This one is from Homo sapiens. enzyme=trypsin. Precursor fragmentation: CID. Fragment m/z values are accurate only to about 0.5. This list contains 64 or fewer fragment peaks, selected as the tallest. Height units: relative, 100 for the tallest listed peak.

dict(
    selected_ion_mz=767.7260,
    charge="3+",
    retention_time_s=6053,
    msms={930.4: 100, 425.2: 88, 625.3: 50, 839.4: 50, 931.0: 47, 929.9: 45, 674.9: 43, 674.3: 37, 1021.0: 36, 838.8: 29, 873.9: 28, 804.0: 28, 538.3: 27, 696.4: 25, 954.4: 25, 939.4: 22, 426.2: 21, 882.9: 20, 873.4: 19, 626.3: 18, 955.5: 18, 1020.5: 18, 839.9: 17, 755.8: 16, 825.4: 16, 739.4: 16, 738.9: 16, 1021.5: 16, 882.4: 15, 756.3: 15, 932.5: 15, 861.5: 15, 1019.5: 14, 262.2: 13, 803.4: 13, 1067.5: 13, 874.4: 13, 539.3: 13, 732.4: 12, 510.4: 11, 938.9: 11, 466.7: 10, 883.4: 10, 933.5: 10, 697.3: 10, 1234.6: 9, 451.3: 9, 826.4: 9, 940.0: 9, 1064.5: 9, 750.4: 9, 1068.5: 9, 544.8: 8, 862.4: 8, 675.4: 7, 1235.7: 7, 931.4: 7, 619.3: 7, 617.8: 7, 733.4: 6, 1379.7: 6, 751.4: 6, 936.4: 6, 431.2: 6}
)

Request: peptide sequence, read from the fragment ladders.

The neutral mass calculated from the precursor m/z 767.7260 and charge 3+ is 2300.156 Da.

Reading the y ions from the C-terminus, with water plus a proton (19.018) as the start:
y2 262.2: +243.2 = a gap (could be D + Q, or E + N, or G + W, or R + S, in either order)
y3 425.2: +163.0 = Y
y4 538.3: +113.1 = L/I
y5 625.3: +87.0 = S
y6 696.4: +71.1 = A
y7 825.4: +129.0 = E
y8 954.4: +129.0 = E
y9 1067.5: +113.1 = L/I
Remaining mass between the last y ion and MH+: 1233.7 = residues not identified by this step

Take a proton (1.007) as the start and read the b series from the N-terminus:
b2 619.3: +618.3 = a gap (could be Q + W, after taking off the terminal +304.21, in either order)
b3 732.4: +113.1 = L/I
b4 861.5: +129.1 = E
b5 932.5: +71.0 = A
b6 1019.5: +87.0 = S
b8 1234.6: +215.1 = a gap (could be N + T, or Q + S, in either order)

These steps get as far as [618.3 Da]LEAS[215.1 Da]LEEASLY[243.2 Da], leaving the gaps open. Leu and Ile weigh the same, so both are written L.

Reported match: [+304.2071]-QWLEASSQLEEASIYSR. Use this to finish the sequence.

- [+304.2071]-QW: calculated 618.345, observed 618.3
- SQ: calculated 215.091, observed 215.1
- SR: calculated 243.133, observed 243.2
Peptide mass: 2300.161 Da (calculated).

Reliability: 99%
Assigned peaks:
262.2,y2
425.2,y3
538.3,y4
625.3,y5
696.4,y6
825.4,y7
954.4,y8
1067.5,y9
619.3,b2
732.4,b3
861.5,b4
431.2,b4++
932.5,b5
1019.5,b6
1234.6,b8
617.8,b8++
674.9,b9++
738.9,b10++
803.4,b11++
839.4,b12++
882.4,b13++
938.9,b14++
1021.0,b15++
1064.5,b16++
936.4,y8-H2O
873.4,b13-H2O++
930.4,b14-H2O++
426.2,y3 isotope
539.3,y4 isotope
626.3,y5 isotope
697.3,y6 isotope
733.4,b3 isotope
826.4,y7 isotope
862.4,b4 isotope
933.5,b5 isotope
955.5,y8 isotope
1068.5,y9 isotope
1235.7,b8 isotope